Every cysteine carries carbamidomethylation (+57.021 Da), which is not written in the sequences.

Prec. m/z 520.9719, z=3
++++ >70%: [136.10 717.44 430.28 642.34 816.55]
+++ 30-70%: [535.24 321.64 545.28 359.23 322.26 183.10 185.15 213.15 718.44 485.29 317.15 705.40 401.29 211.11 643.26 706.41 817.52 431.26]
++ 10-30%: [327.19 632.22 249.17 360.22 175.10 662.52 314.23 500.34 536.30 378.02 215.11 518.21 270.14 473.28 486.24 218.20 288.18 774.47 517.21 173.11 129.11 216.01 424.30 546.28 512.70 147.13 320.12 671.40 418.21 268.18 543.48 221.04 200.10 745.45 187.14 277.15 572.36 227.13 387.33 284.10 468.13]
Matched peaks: 129.11 (y1-H2O) | 136.10 (imm. Y) | 147.13 (y1) | 200.10 (y2-H2O) | 218.20 (y2) | 221.04 (b2) | 317.15 (y3) | 320.12 (b3) | 359.23 (y7^2+) | 430.28 (y4) | 431.26 (y4 isotope) | 517.21 (b5-H2O) | 518.21 (b5-NH3) | 535.24 (b5) | 536.30 (b5 isotope) | 543.48 (y5) | 632.22 (b6) | 671.40 (y13^2+) | 717.44 (y7) | 718.44 (y7 isotope) | 745.45 (b7) | 816.55 (y8) | 817.52 (y8 isotope)
Match: YGVSQPLVSSIIVAK (firm)
Modified residues: none
Elemental formula: C72H121N17O21
Theoretical neutral mass: 1559.8923 Da
Matched intensity: 42%
Bonds covered: 11 of 14
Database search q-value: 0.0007
Species: Homo sapiens
Residues the ladder does not order: Y1-G2, S4-Q5

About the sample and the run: The origin of the sample is Homo sapiens. The sample: material: endomyocardial biopsy, amyloid-rich microdissected area; clinical group: cardiac amyloidosis; extract: S-Trap tryptic digest. Digestion protease: trypsin. Instrument and fragmentation method: Orbitrap Fusion, HCD. Fragment tolerance: 0.5 m/z.